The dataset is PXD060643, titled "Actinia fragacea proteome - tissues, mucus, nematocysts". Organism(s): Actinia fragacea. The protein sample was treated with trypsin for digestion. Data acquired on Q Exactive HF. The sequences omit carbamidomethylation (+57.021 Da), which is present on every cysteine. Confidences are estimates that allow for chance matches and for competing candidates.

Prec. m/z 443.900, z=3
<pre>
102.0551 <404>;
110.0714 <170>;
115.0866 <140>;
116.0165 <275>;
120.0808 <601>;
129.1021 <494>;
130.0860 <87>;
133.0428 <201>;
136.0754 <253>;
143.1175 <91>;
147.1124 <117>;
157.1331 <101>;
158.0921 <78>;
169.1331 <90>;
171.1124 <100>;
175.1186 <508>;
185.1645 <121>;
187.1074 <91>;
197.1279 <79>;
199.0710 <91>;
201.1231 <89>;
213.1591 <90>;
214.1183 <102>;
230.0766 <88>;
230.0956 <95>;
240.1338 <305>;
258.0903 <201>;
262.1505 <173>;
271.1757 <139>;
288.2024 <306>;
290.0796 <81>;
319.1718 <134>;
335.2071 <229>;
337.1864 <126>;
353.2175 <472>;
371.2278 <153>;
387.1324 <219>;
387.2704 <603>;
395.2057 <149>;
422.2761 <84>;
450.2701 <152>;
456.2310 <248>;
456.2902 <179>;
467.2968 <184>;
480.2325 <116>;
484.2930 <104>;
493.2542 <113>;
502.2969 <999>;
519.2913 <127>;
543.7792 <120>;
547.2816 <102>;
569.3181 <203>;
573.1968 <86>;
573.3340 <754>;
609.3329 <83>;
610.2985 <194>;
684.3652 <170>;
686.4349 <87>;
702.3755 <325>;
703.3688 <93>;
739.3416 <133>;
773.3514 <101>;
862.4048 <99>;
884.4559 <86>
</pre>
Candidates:
1. EKIPCEADVIR 0.99
Modified residues: only the fixed ones; Chemical formula: C56H96N16O19S; Explained intensity: 55%; Bond coverage: 8 of 10; Precursor neutral mass: 1328.678 Da; Order not shown by the fragments: E1-I3
Fragment ions: 175.1186 y1, 288.2024 y2, 387.2704 y3, 502.2969 y4, 573.3340 y5, 702.3755 y6, 862.4048 y7, 480.2325 y8^2, 371.2278 b3, 158.0921 y1-NH3, 271.1757 y2-NH3, 684.3652 y6-H2O, 240.1338 b2-H2O, 353.2175 b3-H2O, 450.2701 b4-H2O, 610.2985 b5-H2O, 739.3416 b6-H2O, 102.0551 a1, 185.1645 VI-CO internal, 213.1591 VI internal, 230.0956 PC-CO internal, 258.0903 PC internal, 290.0796 CE internal, 387.1324 PCE internal, 573.1968 PCEAD internal, 133.0428 C(cam) immonium